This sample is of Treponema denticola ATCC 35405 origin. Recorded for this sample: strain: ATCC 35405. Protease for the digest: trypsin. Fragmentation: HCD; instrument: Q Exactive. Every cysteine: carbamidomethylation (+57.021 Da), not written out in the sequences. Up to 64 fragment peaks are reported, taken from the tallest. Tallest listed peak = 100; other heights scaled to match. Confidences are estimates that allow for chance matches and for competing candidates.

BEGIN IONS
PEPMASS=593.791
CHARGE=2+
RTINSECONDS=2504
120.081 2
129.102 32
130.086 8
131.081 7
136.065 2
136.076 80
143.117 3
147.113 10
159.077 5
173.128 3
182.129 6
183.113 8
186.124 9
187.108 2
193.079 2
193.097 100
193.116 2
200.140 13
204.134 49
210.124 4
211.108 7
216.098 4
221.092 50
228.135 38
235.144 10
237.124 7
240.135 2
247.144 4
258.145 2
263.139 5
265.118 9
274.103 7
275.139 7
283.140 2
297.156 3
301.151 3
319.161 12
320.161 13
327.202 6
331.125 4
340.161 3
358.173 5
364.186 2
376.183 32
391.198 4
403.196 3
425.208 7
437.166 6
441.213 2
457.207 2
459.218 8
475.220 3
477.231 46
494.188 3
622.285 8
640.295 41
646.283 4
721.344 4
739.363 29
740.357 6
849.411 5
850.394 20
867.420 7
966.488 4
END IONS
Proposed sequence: GYVQVYTGDGK (almost certain)
Modified residues: none
Monoisotopic mass: 1185.5666 Da
Explained intensity: 86%
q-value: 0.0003
Protein's organism: Treponema denticola
Observed mass: 1185.567 Da
Residues whose order the peaks leave open: G1-Y2
Peak identities: y1-H2O+ at 129.10, y1-NH3+ at 130.09, internal-TG-CO at 131.08, immonium Y at 136.08, y1+ at 147.11, internal-TG at 159.08, y2-H2O+ at 186.12, y2-NH3+ at 187.11, a2+ at 193.10, internal-VQ-CO at 200.14, y2+ at 204.13, b2+ at 221.09, internal-VQ at 228.14, internal-YV-CO at 235.14, internal-YT-CO at 237.12, internal-YV at 263.14, internal-YT at 265.12, internal-TGD at 274.10, y3-H2O+ at 301.15, y3+ at 319.16, b3+ at 320.16, internal-VQV at 327.20, internal-TGDG at 331.13, y4-H2O+ at 358.17, internal-VYT at 364.19, y4+ at 376.18, internal-YVQ at 391.20, y8-H2O++ at 425.21, internal-YTGD at 437.17, y5-H2O+ at 459.22, y5+ at 477.23, y6-H2O+ at 622.29, y6+ at 640.30, y7+ at 739.36, y8-H2O+ at 849.41, y8+ at 867.42, y9+ at 966.49